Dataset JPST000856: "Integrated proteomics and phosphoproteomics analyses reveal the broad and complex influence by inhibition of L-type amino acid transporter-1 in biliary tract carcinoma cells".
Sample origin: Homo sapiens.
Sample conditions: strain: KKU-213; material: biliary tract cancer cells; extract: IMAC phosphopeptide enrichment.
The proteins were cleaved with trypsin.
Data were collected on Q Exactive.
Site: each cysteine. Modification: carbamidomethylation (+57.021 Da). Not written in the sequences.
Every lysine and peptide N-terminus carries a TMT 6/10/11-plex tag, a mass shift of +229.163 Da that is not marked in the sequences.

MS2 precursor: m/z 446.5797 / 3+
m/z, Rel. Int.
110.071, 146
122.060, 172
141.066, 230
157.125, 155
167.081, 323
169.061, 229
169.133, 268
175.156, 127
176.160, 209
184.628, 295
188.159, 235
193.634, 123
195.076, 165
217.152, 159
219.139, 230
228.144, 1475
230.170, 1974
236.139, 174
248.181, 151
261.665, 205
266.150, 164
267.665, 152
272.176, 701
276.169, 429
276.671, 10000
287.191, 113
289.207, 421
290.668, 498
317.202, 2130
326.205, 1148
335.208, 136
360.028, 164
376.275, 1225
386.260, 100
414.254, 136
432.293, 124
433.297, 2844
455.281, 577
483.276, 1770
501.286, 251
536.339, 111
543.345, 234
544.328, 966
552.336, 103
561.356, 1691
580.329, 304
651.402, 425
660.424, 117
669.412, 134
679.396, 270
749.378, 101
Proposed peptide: SPS(+79.97)PVQGK
Confidence in the match: 0.99
Mods: phosphorylation on S3 | Mass error: +1.1 ppm | Explained intensity: 41% | Bonds covered: 6 of 7 | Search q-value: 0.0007 | From protein: E3 ubiquitin-protein ligase ZFP91 (ZFP91, Q96JP5) | Protein's organism: Homo sapiens | Observed mass: 1336.717 Da
Assignments: 376.275 is y(1)+, 433.297 is y(2)+, 217.152 is y(2)++, 561.356 is y(3)+, 660.424 is y(4)+, 317.202 is b(1)+, 414.254 is b(2)+, 543.345 is y(3)-H2O+, 544.328 is y(3)-NH3+, 483.276 is b(3)-H3PO4+, 580.329 is b(4)-H3PO4+, 679.396 is b(5)-H3PO4+, 289.207 is a(1)+, 386.260 is a(2)+, 230.170 is intact tag